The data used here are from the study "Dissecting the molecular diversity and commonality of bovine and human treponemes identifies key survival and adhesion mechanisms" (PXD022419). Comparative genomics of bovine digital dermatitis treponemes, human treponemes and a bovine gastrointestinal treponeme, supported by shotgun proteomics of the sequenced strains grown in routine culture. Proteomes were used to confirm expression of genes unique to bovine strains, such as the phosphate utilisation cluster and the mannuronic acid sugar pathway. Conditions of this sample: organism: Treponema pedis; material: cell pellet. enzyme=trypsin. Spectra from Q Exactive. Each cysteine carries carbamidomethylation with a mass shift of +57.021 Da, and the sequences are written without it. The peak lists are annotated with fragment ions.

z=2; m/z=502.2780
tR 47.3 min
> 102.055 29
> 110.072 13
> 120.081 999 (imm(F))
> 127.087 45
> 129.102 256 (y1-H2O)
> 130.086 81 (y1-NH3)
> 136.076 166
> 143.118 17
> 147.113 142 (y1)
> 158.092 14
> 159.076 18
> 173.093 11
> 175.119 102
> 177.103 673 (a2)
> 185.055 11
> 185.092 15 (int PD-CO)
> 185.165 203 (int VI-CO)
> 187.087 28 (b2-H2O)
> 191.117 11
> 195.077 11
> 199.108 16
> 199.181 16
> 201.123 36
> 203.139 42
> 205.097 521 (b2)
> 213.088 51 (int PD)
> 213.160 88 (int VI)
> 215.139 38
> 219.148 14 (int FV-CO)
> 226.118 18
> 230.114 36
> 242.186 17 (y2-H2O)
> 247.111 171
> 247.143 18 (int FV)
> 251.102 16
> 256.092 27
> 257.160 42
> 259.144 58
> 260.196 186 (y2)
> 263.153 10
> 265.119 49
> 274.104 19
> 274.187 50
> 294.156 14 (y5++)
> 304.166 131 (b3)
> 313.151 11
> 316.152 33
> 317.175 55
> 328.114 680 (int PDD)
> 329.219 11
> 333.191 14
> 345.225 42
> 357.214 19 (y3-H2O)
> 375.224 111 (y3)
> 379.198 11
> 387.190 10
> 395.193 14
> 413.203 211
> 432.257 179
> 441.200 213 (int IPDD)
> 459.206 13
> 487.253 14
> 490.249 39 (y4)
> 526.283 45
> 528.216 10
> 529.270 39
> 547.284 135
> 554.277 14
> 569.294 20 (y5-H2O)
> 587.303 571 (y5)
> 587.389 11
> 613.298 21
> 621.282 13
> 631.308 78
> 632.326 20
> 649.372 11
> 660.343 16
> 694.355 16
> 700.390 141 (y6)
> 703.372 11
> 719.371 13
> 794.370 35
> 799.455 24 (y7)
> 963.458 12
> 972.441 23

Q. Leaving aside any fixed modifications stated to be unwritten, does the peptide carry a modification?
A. The answer is no.

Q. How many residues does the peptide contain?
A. Length: 9 residues.

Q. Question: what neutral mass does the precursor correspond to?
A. 1002.541 Da [(m/z − 1.00728) × 2].

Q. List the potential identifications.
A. GFVIPDDIK
Match confidence: high, 99%